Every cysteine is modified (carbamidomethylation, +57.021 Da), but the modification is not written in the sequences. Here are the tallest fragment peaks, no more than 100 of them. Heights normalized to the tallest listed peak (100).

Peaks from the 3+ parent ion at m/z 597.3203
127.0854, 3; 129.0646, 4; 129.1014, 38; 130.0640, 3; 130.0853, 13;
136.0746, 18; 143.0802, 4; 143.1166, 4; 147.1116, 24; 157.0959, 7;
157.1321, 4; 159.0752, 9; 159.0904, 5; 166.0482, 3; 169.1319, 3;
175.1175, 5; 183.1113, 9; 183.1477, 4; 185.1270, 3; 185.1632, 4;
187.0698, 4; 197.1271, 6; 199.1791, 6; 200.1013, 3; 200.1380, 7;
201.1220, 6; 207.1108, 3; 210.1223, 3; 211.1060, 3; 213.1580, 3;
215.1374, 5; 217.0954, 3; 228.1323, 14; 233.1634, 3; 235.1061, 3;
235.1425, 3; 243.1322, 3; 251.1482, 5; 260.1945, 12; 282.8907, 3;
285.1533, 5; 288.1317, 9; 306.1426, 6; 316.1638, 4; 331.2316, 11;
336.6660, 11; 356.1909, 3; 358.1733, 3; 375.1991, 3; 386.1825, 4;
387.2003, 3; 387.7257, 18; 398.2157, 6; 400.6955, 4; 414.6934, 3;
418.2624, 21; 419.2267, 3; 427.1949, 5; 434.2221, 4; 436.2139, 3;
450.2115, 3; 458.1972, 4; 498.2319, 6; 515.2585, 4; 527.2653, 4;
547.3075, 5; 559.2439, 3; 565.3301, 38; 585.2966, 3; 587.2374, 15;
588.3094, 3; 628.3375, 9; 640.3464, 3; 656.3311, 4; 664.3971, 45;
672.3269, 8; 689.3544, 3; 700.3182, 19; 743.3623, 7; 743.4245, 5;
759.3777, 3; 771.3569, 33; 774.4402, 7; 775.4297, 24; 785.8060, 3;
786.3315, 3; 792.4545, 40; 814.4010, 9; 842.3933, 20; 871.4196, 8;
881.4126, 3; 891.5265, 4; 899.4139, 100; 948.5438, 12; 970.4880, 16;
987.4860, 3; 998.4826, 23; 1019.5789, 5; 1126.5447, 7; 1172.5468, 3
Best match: DADREIAAGVQVFSALK 99%
Modified residues: none
Cleavages seen: 14 of 16
Measured neutral mass: 1788.939 Da
Order not fixed by the main ion series: D1-A2, D3-R4
Interpreted peaks: 147.11 (y1), 260.19 (y2), 331.23 (y3), 418.26 (y4), 565.33 (y5), 664.40 (y6), 792.45 (y7), 891.53 (y8), 948.54 (y9), 1019.58 (y10), 187.07 (b2), 458.20 (b4), 587.24 (b5), 700.32 (b6), 771.36 (b7), 386.18 (b7^2), 842.39 (b8), 899.41 (b9), 450.21 (b9^2), 998.48 (b10), 1126.54 (b11), 129.10 (y1-H2O), 130.09 (y1-NH3), 201.12 (y4-NH3^2), 774.44 (y7-H2O), 775.43 (y7-NH3), 387.73 (y7-H2O^2), 159.08 (a2), 559.24 (a5), 672.33 (a6), 743.36 (a7), 814.40 (a8), 871.42 (a9), 970.49 (a10), 129.06 (int. AG), 143.08 (int. AA), 157.10 (int. GV), 157.13 (int. IA-CO), 185.13 (int. IA), 200.10 (int. AAG), 200.14 (int. VQ-CO), 207.11 (int. FS-CO), 215.14 (int. EI-CO), 217.10 (int. FS-H2O), 228.13 (int. VQ), 235.11 (int. FS), 243.13 (int. EI), 285.15 (int. GVQ), 288.13 (int. FSA-H2O), 306.14 (int. FSA), 356.19 (int. AGVQ), 375.20 (int. QVF), 419.23 (int. FSAL)

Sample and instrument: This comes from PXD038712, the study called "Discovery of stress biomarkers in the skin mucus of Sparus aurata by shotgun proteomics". The sample was taken from Sparus aurata. Sample conditions: material: skin mucus; treatment: repeated net-handling. The proteins had been digested by trypsin. Spectra were acquired on Q Exactive.